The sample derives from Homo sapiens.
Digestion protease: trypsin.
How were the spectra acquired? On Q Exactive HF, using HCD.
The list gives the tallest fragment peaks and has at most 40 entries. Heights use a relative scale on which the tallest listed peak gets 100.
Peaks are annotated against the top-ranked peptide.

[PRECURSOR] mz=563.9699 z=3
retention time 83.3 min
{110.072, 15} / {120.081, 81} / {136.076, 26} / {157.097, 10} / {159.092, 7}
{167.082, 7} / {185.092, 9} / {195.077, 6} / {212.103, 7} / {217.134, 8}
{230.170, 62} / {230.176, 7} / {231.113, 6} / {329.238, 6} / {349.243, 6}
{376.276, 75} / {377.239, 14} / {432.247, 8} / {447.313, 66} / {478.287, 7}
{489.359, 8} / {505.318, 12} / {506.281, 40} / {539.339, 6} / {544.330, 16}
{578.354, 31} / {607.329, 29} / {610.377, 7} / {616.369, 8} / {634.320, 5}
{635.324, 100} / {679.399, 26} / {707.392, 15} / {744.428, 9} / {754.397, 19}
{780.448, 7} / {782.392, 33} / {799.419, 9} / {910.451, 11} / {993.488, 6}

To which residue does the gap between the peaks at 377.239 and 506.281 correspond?
The gap equals 129.042 and corresponds to glutamate (E), which has a residue mass of 129.043.

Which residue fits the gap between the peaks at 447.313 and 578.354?
That is a gap of 131.041, so it matches methionine (M) (residue mass 131.040).

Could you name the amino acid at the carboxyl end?
K, that is, lysine.

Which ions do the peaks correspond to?
635.324 is b3, 120.081 is imm(F), 376.276 is y1, 447.313 is y2, 230.170 is cleaved tag, 506.281 is b2, 782.392 is b4, 578.354 is y3, 607.329 is a3, 679.399 is y4, 754.397 is a4, 377.239 is b1, 910.451 is b5, 478.287 is a2, 780.448 is y5, 349.243 is a1, 993.488 is b6-H2O

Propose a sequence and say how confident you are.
{"[+229.1629]-FEEFQTTMAK[+229.1629]": 0.99}

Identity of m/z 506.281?
m/z 506.281 is labelled b2, which refers to the first 2 residues (FE), charge 1+.

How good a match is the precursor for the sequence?
The calculated m/z comes out at 563.9689, for an error of +1.7 ppm.